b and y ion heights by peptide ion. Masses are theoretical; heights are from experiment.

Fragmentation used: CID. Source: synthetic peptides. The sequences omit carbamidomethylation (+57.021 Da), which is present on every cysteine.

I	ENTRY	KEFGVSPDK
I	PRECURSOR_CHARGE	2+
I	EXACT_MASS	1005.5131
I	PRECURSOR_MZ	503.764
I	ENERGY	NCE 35
> 147.113[36] = y1
> 258.145[91] = b2
> 262.140[54] = y2
> 359.193[309] = y3
> 405.213[73] = b3
> 446.225[509] = y4
> 462.235[36] = b4
> 545.293[73] = y5
> 561.303[327] = b5
> 602.314[272] = y6
> 648.335[164] = b6
> 745.388[18] = b7
> 749.383[944] = y7
> 860.415[454] = b8
> 878.425[999] = y8
//

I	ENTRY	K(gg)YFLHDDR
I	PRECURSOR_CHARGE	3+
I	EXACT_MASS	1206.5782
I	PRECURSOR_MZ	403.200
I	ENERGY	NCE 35
> 145.577[10] = y2++
> 175.119[999] = y1
> 203.090[10] = y3++
> 271.620[789] = y4++
> 277.142[40] = b3++
> 290.146[480] = y2
> 328.162[250] = y5++
> 333.684[60] = b4++
> 405.173[20] = y3
> 406.208[30] = b2
> 459.727[310] = b6++
> 483.227[959] = y7++
> 517.241[689] = b7++
> 542.232[450] = y4
> 553.277[180] = b3
> 655.316[110] = y5
> 666.361[160] = b4
> 802.384[60] = y6
> 803.420[50] = b5
> 965.448[90] = y7
//

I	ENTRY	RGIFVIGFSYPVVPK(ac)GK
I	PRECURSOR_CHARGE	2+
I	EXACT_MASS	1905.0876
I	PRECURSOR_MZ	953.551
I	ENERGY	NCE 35
> 374.240[20] = y3
> 471.293[430] = y4
> 474.282[10] = b4
> 570.361[40] = y5
> 573.351[20] = b5
> 619.340[10] = b11++
> 686.435[40] = b6
> 716.914[20] = y13++
> 718.408[10] = b13++
> 743.456[10] = b7
> 766.482[120] = y7
> 766.935[20] = b14++
> 846.990[40] = y15++
> 880.498[20] = b16++
> 890.525[30] = b8
> 929.545[40] = y8
> 977.557[30] = b9
> 1016.578[20] = y9
> 1140.620[200] = b10
> 1220.667[30] = y11
> 1237.673[10] = b11
> 1333.751[20] = y12
> 1336.741[100] = b12
> 1435.810[999] = b13
> 1702.968[40] = b15
//